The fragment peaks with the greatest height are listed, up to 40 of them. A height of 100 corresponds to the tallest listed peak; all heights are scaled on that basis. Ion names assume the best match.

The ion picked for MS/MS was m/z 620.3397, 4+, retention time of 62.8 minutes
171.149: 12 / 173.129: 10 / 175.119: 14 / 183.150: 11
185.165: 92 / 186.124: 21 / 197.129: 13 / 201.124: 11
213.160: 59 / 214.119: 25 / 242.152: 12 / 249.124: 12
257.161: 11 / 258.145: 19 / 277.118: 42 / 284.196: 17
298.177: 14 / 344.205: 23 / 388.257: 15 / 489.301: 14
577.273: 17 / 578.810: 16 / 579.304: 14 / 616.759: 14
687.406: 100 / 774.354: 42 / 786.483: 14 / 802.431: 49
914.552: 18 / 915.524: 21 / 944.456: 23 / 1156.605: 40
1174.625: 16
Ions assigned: 388.257 (y3); 489.301 (y4); 687.406 (y6); 344.205 (y6++); 802.431 (y7); 915.524 (y8); 213.160 (b2); 284.196 (b3); 1174.625 (b12); 257.161 (y2-H2O); 258.145 (y2-NH3); 1156.605 (b12-H2O); 578.810 (b12-H2O++); 579.304 (b12-NH3++); 185.165 (a2); 173.129 (SL-CO internal); 197.129 (VP internal); 201.124 (SL internal); 242.152 (LQ internal); 249.124 (FE-CO internal); 277.118 (FE internal)
Possible peptides:
  LVAVPHGNDIASLFELDPTTLQK, probability 90%
Elemental formula: C112H180N28O35
Monoisotopic mass: 2477.3166 Da
Precursor error: +5.3 ppm
Intensity explained: 73%
Bond coverage: 8 of 22
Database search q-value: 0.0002
Protein's organism: Mus musculus
Observed mass: 2477.330 Da
Residues whose order the peaks leave open: L1-V2, V4-S12, L13-E15, P18-T19, L21-K23

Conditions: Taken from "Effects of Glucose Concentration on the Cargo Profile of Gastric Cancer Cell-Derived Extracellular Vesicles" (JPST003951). Sampled organism(s): Mus musculus. Recorded for this sample: strain: GAN-KP gastric cancer cells; material: extracellular vesicles from conditioned medium. The protease here was trypsin. Acquisition instrument: Q Exactive.